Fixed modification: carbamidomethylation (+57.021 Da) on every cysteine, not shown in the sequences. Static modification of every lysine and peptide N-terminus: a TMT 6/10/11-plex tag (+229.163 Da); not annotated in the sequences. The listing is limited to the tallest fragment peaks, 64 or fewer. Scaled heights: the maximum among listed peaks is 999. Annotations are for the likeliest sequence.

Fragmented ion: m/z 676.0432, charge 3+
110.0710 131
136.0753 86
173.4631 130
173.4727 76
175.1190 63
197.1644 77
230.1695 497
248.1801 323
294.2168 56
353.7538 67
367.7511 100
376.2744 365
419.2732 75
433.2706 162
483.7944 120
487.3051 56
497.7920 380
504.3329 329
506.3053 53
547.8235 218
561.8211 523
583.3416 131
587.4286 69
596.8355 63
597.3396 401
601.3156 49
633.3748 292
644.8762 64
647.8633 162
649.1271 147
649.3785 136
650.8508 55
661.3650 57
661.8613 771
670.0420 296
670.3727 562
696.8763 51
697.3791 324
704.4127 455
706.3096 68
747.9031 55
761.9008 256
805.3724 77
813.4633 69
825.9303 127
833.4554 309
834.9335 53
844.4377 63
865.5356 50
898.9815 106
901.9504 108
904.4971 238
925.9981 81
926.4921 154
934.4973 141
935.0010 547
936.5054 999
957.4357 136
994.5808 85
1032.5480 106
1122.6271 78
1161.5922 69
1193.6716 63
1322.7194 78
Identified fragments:
230.1695: whole tag
294.2168: b1^2
367.7511: b2^2
376.2744: y1
433.2706: b3^2
487.3051: y2-NH3
497.7920: b4^2
504.3329: y2
561.8211: b5^2
587.4286: b1
597.3396: b6^2
633.3748: y3
661.8613: b7^2
670.0420: precursor-H2O^3
670.3727: precursor-NH3^3
697.3791: b8^2
704.4127: y4
761.9008: b9^2
825.9303: b10^2
833.4554: y5
865.5356: b3
904.4971: y6
994.5808: b4
1032.5480: y7
1122.6271: b5
1161.5922: y8
1193.6716: b6
1322.7194: b7
Proposed sequence: KFMEQAEAEQK (99%)
Formula: C81[13C]12H151N18[15N]3O26S
Precursor error: -4.7 ppm
Matched intensity: 59%
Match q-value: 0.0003
Protein match: ATP synthase subunit K, mitochondrial (CTHT_0036790, G0S7L8)
Residues: 58-68
Taxon: Chaetomium thermophilum
Observed mass: 2025.108 Da

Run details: The sample was taken from Thermochaetoides thermophila. The proteins underwent trypsin digestion. Fragment spectra were generated by HCD and measured on Q Exactive Plus.